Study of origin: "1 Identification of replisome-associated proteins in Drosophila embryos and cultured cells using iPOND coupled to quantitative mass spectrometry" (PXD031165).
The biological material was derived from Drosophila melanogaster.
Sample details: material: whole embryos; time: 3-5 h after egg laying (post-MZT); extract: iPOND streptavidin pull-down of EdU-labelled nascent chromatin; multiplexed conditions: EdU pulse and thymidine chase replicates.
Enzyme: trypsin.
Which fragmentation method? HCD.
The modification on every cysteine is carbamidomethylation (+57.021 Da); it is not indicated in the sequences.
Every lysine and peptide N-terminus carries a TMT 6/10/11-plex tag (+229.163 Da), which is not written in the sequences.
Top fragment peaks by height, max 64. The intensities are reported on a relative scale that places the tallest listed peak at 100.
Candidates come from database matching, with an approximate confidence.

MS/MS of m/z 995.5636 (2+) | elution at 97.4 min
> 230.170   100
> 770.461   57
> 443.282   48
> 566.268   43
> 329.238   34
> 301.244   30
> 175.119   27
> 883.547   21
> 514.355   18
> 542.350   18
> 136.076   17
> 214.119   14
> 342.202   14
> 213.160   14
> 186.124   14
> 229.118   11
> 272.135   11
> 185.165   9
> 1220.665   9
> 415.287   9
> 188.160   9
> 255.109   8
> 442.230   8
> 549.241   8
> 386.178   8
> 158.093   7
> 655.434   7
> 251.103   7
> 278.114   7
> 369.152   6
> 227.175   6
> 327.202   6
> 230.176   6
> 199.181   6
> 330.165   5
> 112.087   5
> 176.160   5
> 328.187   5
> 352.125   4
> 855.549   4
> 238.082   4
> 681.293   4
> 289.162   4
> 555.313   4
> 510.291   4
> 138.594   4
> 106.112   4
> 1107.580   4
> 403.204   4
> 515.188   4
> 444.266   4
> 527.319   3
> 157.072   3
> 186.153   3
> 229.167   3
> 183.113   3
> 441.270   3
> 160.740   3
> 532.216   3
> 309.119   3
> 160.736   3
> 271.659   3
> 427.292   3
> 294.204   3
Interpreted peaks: 175.119 = y1 +R; 289.162 = y2 +N; 403.204 = y3 +N; 566.268 = y4 +Y; 681.293 = y5 +D; 1107.580 = y9; 1220.665 = y10 +L; 329.238 = b1 +V; 443.282 = b2 +N; 542.350 = b3 +V; 655.434 = b4 +L; 770.461 = b5 +D; 883.547 = b6 +L; 158.093 = y1-NH3; 272.135 = y2-NH3; 386.178 = y3-NH3; 549.241 = y4-NH3; 301.244 = a1; 415.287 = a2; 514.355 = a3; 855.549 = a6; 185.165 = internal VL-CO; 186.124 = internal NV-CO; 199.181 = internal LI-CO; 213.160 = internal VL; 214.119 = internal NV; 227.175 = internal LI; 229.118 = internal LD; 278.114 = internal YN; 327.202 = internal NVL; 328.187 = internal VLD; 330.165 = internal LTD; 342.202 = internal LDL; 427.292 = internal IVLT; 441.270 = internal VLDL; 442.230 = internal NVLD; 112.087 = imm. R-NH3; 136.076 = imm. Y; 230.170 = intact tag
What it could be:
1) VNVLDLIVLTDYNNR [0.99]
Molecular formula: C86[13C]4H149N22[15N]O27
Monoisotopic mass: 1989.1098 Da
Bonds covered: 11 of 14
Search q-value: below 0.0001
Stretches of unproven order: I7-T10